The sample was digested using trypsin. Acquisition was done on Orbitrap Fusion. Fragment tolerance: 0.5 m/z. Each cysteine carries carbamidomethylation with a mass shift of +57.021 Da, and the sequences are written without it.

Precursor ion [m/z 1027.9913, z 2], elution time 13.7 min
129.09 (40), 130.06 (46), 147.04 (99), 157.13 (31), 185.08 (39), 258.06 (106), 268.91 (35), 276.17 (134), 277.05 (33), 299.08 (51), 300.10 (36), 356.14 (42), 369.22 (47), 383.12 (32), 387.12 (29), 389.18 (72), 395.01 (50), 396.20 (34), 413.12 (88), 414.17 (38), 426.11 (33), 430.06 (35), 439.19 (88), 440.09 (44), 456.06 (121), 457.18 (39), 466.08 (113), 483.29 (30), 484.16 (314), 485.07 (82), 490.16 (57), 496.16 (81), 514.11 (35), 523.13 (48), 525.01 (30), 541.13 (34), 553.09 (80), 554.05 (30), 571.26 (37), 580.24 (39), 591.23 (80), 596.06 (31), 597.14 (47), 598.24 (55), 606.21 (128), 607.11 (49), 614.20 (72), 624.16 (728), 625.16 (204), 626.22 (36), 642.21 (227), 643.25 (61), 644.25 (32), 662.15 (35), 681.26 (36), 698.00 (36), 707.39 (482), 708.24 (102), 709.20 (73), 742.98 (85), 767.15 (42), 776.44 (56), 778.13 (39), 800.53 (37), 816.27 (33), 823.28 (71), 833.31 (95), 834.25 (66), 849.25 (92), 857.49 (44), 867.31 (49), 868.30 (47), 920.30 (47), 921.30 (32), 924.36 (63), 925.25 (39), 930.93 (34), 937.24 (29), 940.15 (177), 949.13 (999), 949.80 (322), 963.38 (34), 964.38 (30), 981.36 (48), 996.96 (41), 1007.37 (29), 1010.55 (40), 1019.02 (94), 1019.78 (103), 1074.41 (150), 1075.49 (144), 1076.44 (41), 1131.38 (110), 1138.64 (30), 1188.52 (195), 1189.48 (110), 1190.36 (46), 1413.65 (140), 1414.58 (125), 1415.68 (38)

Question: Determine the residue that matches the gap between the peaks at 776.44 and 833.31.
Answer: The residue mass of glycine (G) is 57.02, which matches the gap of 56.87.

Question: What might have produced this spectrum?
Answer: GTPSGGGGAPGAGGPGSGGGATTIEK
Reliability: 0.99

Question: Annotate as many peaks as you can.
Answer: 949.13 [y24^2]; 624.16 [b9-H2O]; 707.39 [y17^2]; 642.21 [b9]; 625.16 [b9-H2O+i]; 1188.52 [y14]; 1074.41 [y12]; 1413.65 [y17]; 276.17 [y2]; 1414.58 [y17+i]; 1131.38 [y13]; 1189.48 [y14+i]; 258.06 [y2-H2O]; 147.04 [y1]; 833.31 [y9]; 1019.02 [precursor-H2O^2]; 849.25 [b12-H2O]; 439.19 [b6-H2O]; 742.98 [y18^2]; 496.16 [b7-H2O]; 553.09 [b8-H2O]; 591.23 [y5]; 614.20 [a9]; 389.18 [y3]; 924.36 [b13]; 643.25 [b9+i]; 490.16 [y4]; 776.44 [y8]; 867.31 [b12]; 981.36 [b14]; 920.30 [y10]; 130.06 [y1-NH3]; 129.09 [y1-H2O]; 457.18 [b6]; 925.25 [b13+i]; 571.26 [b8]; 514.11 [b7]; 963.38 [b14-H2O]; 816.27 [y9-NH3]; 921.30 [y10+i]; 554.05 [b8-H2O+i]

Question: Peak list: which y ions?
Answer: y1, y2, y3, y4, y5, y8, y9, y10, y12, y13, y14, y17, y18 and y24.

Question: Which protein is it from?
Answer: Smrter, isoform G (Smr, M9PGZ8, Drosophila melanogaster), residues 3326 to 3351.